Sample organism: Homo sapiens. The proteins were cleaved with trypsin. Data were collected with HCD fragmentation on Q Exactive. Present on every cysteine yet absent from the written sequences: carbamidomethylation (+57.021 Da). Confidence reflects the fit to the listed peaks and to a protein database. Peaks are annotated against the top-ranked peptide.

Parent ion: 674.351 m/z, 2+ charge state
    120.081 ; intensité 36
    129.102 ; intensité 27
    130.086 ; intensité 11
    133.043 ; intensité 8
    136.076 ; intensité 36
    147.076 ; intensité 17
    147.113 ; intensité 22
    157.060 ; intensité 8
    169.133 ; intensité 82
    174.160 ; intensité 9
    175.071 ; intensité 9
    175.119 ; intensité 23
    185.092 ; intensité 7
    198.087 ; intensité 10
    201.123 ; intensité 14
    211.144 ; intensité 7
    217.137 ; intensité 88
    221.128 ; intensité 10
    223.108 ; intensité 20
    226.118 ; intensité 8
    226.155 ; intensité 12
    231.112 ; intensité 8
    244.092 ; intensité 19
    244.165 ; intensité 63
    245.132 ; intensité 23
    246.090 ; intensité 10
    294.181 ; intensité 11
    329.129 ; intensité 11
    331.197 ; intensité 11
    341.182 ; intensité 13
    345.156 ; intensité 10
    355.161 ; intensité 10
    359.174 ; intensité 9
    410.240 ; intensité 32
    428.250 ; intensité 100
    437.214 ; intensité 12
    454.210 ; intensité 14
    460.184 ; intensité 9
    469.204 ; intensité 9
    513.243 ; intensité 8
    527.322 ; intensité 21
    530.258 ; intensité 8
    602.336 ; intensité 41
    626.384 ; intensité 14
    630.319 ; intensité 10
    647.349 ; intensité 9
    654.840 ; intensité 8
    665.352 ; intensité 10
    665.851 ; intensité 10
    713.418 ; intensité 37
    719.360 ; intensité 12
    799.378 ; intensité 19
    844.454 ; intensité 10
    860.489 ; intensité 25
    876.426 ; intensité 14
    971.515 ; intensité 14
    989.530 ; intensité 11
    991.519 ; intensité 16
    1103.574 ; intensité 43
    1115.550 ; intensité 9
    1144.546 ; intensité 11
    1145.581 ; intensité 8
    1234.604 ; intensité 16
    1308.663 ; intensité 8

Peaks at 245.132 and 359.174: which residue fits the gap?
Delta = 114.042; match: asparagine (N) (residue mass 114.043).

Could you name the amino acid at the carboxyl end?
It is lysine (K).

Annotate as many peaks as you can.
ion	m/z
y1 +K	147.113
y2 +P	244.165
y3 +S	331.197
y4 +P	428.250
y5 +V	527.322
y6 +V	626.384
y7 +S	713.418
y8 +F	860.489
y9 +T(fo)	989.530
y10 +N	1103.574
y11 +M	1234.604
b2 +IM	245.132
b3 +N	359.174
y1-H2O	129.102
y1-NH3	130.086
y2-H2O	226.155
y4-H2O	410.240
y9-H2O	971.515
a2	217.137
precursor-H2O^2	665.352
PS internal	185.092
NT(fo) internal	244.092
MN internal	246.090
Imm-F	120.081
precursor-H2O^2 iso1	665.851

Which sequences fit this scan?
IMNT(fo)FSVVPSPK (high)

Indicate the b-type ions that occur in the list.
b2 and b3.

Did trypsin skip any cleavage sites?
None were missed.

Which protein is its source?
Tubulin beta-3 chain (TUBB3, Q13509), residues 163 to 174 (shared; other genes: 3).